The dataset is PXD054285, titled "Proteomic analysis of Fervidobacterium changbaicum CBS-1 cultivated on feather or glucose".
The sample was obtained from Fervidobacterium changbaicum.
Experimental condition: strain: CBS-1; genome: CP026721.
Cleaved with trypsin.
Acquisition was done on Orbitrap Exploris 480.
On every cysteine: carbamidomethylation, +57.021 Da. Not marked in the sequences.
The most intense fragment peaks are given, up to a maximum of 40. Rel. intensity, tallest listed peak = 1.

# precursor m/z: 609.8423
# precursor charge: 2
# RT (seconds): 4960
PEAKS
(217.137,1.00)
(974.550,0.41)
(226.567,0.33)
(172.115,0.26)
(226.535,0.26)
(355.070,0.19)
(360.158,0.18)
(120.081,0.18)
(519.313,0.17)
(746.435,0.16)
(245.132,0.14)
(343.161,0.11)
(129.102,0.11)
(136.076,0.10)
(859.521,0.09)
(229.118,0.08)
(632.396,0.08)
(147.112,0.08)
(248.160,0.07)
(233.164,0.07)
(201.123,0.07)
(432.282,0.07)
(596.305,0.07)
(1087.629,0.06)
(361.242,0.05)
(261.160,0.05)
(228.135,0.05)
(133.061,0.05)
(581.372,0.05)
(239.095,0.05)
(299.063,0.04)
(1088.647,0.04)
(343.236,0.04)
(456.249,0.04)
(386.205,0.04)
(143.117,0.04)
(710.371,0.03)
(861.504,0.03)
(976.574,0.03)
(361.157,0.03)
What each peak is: a2 = 217.137, y9 = 974.550, b3 = 360.158, y5 = 519.313, y7 = 746.435, b2 = 245.132, internal-DLN = 343.161, y1-18 = 129.102, y8 = 859.521, internal-ID = 229.118, y6 = 632.396, y1 = 147.112, y2 = 248.160, internal-IS = 201.123, y4 = 432.282, y10 = 1087.629, y3 = 361.242, internal-LN = 228.135, y3-18 = 343.236, internal-NISA = 386.205
Peptide call: MIDLNISALTK, near certain, 99%
Mods: none; Formula: C53H95N13O17S; Theoretical neutral mass: 1217.6690 Da; Mass error: +0.9 ppm; Intensity explained: 61%; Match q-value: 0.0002; Measured neutral mass: 1217.670 Da; Residues the ladder does not order: none